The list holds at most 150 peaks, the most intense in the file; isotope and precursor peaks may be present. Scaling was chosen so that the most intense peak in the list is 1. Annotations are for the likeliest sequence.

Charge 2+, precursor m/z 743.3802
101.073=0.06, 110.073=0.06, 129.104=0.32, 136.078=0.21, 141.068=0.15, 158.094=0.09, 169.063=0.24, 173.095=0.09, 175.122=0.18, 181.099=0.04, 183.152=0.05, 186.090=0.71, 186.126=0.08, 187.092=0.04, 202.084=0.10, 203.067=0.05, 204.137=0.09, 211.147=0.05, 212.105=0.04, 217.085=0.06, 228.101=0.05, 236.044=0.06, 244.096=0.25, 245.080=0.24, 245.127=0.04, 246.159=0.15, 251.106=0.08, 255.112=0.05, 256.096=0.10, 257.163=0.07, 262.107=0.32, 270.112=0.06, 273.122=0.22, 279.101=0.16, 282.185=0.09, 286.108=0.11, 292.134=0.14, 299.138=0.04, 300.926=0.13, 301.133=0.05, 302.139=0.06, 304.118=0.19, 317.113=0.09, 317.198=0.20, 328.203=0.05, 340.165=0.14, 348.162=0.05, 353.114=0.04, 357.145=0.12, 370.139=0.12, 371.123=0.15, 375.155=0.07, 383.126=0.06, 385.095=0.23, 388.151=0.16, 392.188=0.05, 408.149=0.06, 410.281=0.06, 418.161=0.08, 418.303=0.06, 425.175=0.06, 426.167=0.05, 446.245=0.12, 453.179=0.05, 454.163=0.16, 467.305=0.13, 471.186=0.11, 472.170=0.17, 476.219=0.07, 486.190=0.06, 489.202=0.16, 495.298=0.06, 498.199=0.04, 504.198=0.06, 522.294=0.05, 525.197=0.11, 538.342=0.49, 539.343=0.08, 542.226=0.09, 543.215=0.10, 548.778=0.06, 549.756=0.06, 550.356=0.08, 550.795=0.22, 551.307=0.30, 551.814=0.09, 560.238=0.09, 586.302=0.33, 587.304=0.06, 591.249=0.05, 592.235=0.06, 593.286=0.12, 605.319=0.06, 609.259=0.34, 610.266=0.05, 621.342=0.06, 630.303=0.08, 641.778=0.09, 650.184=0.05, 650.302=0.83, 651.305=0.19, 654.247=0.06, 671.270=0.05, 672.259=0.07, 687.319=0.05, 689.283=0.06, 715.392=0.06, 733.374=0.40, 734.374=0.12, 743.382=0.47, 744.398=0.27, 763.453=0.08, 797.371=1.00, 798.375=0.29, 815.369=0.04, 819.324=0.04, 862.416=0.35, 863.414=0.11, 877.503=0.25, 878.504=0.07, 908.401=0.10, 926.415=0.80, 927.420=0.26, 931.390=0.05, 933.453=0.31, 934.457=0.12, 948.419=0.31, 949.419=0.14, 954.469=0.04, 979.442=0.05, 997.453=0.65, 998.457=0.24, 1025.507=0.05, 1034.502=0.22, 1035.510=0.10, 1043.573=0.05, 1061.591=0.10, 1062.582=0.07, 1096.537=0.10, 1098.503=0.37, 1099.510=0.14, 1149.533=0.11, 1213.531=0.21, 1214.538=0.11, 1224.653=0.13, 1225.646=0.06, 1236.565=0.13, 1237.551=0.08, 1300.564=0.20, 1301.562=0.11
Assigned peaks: y2 at 262.107 | y3 at 425.175 | y5 at 609.259 | y9 at 948.419 | b3 at 257.163 | b5 at 467.305 | b6 at 538.342 | b9 at 763.453 | b10 at 877.503 | b12 at 1061.591 | b13 at 1224.653 | y2-H2O at 244.096 | y2-NH3 at 245.080 | y3-NH3 at 408.149 | y5-H2O at 591.249 | y5-NH3 at 592.235 | y9-NH3 at 931.390 | b12-H2O at 1043.573 | b12-H2O++ at 522.294 | a2 at 101.073 | precursor++ at 743.382 | immonium Y at 136.078 | b6 13C at 539.343 | y5 13C at 610.266 | b10 13C at 878.504 | y9 13C at 949.419
Interpretation: AGKPLAPGANPSYQD
Match probability: 99%
Molecular formula: C65H100N18O22; Calculated monoisotopic mass: 1484.7260 Da; Precursor mass error: +13.4 ppm; Intensity explained: 19%

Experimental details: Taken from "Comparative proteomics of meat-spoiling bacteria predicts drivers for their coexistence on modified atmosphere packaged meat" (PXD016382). The sample: material: bacterial cells; medium: meat simulation medium; time: exponential growth phase. The digest was prepared with trypsin. The measurements used Q Exactive HF-X as the mass spectrometer and HCD for fragmentation.